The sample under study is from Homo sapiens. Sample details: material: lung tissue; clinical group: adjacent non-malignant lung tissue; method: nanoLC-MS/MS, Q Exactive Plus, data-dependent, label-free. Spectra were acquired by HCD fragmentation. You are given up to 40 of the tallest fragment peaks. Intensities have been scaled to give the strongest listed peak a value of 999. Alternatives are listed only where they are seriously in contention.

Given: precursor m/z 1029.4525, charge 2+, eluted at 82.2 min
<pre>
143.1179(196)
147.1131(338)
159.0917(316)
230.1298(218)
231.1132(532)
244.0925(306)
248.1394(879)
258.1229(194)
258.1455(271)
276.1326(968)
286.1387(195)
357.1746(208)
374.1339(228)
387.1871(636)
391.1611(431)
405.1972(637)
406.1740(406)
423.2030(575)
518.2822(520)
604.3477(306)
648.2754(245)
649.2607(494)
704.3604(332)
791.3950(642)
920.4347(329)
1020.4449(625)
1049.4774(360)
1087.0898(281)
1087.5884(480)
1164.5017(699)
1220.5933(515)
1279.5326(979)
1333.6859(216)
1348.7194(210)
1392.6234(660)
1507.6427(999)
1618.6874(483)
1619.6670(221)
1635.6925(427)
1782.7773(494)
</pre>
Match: QFFQDLDDEESWIEEK
Conf.: 99%
Elemental formula: C92H128N20O34
Calculated mass: 2056.8902 Da
Explained intensity: 77%
Backbone bonds with an ion: 13 of 15
From protein: Spectrin alpha chain, erythrocytic 1 (SPTA1, P02549)
Protein positions: 1717-1732
Species: Homo sapiens
Precursor neutral mass: 2056.890 Da
Peak identities: y1 (147.11); y3 (405.20); y4 (518.28); y5 (704.36); y6 (791.40); y7 (920.43); y8 (1049.48); y9 (1164.50); y10 (1279.53); y11 (1392.62); y12 (1507.64); y13 (1635.69); b2 (276.13); b3 (423.20); y2-H2O (258.15); y3-H2O (387.19); y13-NH3 (1618.69); b2-H2O (258.12); b3-NH3 (406.17); b5-H2O (648.28); b5-NH3 (649.26); a2 (248.14); p-H2O²⁺ (1020.44); internal QD (244.09); internal QDL (357.17); internal FQD (391.16); imm(W) (159.09)